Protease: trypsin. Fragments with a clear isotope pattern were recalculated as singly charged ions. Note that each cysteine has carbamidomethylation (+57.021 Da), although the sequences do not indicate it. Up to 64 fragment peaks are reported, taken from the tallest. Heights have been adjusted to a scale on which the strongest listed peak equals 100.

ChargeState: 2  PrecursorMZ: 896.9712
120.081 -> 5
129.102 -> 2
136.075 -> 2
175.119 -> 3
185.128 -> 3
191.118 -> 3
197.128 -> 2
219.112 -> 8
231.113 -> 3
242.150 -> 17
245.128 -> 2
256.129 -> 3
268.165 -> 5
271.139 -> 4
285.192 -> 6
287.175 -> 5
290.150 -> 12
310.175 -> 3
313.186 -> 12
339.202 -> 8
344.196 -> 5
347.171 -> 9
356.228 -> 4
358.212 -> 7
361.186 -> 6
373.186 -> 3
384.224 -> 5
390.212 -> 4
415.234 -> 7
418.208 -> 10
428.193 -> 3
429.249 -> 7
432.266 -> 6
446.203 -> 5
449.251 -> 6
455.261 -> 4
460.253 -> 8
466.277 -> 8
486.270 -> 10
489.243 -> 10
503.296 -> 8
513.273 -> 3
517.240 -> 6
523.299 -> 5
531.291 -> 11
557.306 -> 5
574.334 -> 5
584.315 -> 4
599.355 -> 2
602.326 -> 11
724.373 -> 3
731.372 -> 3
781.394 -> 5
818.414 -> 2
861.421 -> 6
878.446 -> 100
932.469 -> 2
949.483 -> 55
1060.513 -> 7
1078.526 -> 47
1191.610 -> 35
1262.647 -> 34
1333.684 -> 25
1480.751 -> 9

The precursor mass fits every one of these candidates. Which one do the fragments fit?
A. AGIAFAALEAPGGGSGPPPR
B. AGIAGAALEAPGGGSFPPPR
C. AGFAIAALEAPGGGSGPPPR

A, i.e. AGIAFAALEAPGGGSGPPPR.

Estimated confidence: almost certain
Matched peaks: imm. F = 120.08 | y1 = 175.12 | internal IA = 185.13 | internal AF-CO = 191.12 | internal AF = 219.11 | b3 = 242.15 | a4 = 285.19 | internal AFA = 290.15 | b4 = 313.19 | internal AFAA = 361.19 | y4-NH3 = 449.25 | b5 = 460.25 | y4 = 466.28 | a6 = 503.30 | y5 = 523.30 | b6 = 531.29 | a7 = 574.33 | b7-H2O = 584.32 | b7 = 602.33 | y8 = 724.37 | y9 = 781.39 | y10-NH3 = 861.42 | y10 = 878.45 | y11 = 949.48 | y12-H2O = 1060.51 | y12 = 1078.53 | y13 = 1191.61 | y14 = 1262.65 | y15 = 1333.68 | y16 = 1480.75